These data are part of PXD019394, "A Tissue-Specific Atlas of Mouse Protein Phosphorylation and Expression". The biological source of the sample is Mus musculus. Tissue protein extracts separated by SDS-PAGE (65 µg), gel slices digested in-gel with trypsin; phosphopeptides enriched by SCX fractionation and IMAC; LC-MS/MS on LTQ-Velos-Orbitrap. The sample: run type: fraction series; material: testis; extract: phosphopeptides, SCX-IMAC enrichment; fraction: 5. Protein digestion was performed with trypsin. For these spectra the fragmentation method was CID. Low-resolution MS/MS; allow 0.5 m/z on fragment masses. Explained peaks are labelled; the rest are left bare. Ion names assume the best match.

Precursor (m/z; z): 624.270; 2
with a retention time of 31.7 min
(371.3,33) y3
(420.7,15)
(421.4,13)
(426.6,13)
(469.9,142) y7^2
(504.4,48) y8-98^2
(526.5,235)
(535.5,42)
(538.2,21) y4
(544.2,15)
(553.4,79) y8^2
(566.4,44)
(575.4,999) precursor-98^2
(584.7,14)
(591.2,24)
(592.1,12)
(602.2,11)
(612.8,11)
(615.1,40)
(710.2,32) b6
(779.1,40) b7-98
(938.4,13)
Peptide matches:
#1 AAS[Phospho]PFRS[Phospho]PVR - 0.99
Molecular formula: C48H80N16O19P2
Monoisotopic mass: 1246.5261 Da
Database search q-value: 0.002
Organism: Mus musculus
Observed mass: 1246.525 Da